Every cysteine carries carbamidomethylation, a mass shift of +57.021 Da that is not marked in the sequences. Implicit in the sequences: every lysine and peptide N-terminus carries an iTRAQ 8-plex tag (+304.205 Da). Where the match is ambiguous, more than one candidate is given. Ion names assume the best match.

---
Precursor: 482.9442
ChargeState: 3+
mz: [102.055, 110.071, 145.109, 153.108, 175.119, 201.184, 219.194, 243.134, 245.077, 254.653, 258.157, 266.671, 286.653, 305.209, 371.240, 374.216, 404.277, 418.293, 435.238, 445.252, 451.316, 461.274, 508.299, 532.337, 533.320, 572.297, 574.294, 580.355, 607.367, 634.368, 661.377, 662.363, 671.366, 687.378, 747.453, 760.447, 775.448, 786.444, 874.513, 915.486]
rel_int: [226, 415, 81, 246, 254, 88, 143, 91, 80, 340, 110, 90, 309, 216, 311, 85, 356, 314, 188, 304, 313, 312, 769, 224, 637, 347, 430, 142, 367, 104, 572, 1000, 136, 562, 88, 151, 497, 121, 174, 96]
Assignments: y_1 +R = 175.12; y_3 +AQ = 374.22; y_4 +A = 445.25; y_5 +E = 574.29; y_6 +L = 687.38; y_7 +V = 786.44; y_8 +E = 915.49; b_1 +V = 404.28; b_2 +Q = 532.34; b_3 +E = 661.38; b_4 +V = 760.45; immonium E = 102.06; tag ion = 305.21
Proposed sequence: VQEVLEAAQR
Assignment confidence: 99%
Competing matches: nothing close
Modifications: only the fixed ones | Chemical formula: C55[13C]7H107N18[15N]O20 | Theoretical neutral mass: 1445.8145 Da | Mass error: -2.6 ppm | Explained intensity: 32% | Backbone bonds with an ion: 8 of 9 | Protein match: biotin synthase (PTTT1_LOCUS25298, A0A8J9X4E4) | Location: 164-173

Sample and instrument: Taxonomy: Phaeodactylum tricornutum. The sample: material: cells. Digestion of the proteins employed trypsin. Instrument of acquisition: LTQ Orbitrap Velos.